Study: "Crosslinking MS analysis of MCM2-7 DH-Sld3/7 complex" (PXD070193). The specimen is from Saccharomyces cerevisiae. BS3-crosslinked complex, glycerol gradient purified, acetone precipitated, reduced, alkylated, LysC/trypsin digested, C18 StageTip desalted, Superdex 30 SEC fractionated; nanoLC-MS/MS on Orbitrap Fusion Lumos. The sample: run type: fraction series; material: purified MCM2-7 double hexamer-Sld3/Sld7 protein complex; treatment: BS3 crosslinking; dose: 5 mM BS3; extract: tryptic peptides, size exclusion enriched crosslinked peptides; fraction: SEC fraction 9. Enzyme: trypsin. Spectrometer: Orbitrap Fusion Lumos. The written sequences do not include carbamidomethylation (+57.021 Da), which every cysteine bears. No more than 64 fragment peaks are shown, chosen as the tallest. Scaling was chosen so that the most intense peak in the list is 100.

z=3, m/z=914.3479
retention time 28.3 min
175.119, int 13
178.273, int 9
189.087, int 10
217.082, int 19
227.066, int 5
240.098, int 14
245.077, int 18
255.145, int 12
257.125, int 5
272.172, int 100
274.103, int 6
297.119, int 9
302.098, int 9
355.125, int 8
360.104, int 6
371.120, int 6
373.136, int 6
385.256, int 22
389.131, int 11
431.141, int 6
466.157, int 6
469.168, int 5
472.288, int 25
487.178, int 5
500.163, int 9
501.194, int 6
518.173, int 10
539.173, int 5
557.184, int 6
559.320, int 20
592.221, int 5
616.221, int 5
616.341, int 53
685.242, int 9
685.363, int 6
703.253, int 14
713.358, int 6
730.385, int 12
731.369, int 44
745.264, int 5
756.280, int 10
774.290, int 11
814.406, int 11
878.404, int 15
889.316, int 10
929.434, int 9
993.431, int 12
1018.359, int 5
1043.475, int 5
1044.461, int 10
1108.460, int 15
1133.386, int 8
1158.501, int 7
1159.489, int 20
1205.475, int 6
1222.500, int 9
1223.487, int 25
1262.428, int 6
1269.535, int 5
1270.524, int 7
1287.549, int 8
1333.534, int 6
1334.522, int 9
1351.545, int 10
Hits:
  SEGDEGQADEDEQQDDDM[+15.9949]N[+0.9840]GSSLPR (prob. 0.99)
PTMs: oxidation on M18 and deamidation on N19 | Monoisotopic mass: 2740.0162 Da | Precursor error: +2.1 ppm | Matched intensity: 85% | Bonds covered: 22 of 24 | Protein: DNA replication licensing factor MCM6 (MCM6, P53091) | Position in protein: 206-230 | Protein's organism: Saccharomyces cerevisiae | Order not shown by the fragments: S1-E2, G6-Q7
Labelled peaks:
* 175.119 = y1
* 272.172 = y2
* 385.256 = y3
* 472.288 = y4
* 559.320 = y5
* 616.341 = y6
* 731.369 = y7
* 878.404 = y8
* 993.431 = y9
* 1108.460 = y10
* 1223.487 = y11
* 1351.545 = y12
* 217.082 = b2
* 274.103 = b3
* 389.131 = b4
* 518.173 = b5
* 703.253 = b7
* 774.290 = b8
* 889.316 = b9
* 1018.359 = b10
* 1133.386 = b11
* 1262.428 = b12
* 255.145 = y2-NH3
* 713.358 = y7-H2O
* 814.406 = y8-CH4SO
* 929.434 = y9-CH4SO
* 1044.461 = y10-CH4SO
* 1159.489 = y11-CH4SO
* 1205.475 = y11-H2O
* 1287.549 = y12-CH4SO
* 1333.534 = y12-H2O
* 1334.522 = y12-NH3
* 371.120 = b4-H2O
* 500.163 = b5-H2O
* 557.184 = b6-H2O
* 685.242 = b7-H2O
* 756.280 = b8-H2O
* 189.087 = a2
* 227.066 = internal DE-H2O
* 245.077 = internal DE
* 257.125 = internal QQ
* 302.098 = internal EGD
* 355.125 = internal DEQ-H2O
* 360.104 = internal DED
* 373.136 = internal DEQ
* 431.141 = internal EGDE
* 487.178 = internal QQDD
* 501.194 = internal DEQQ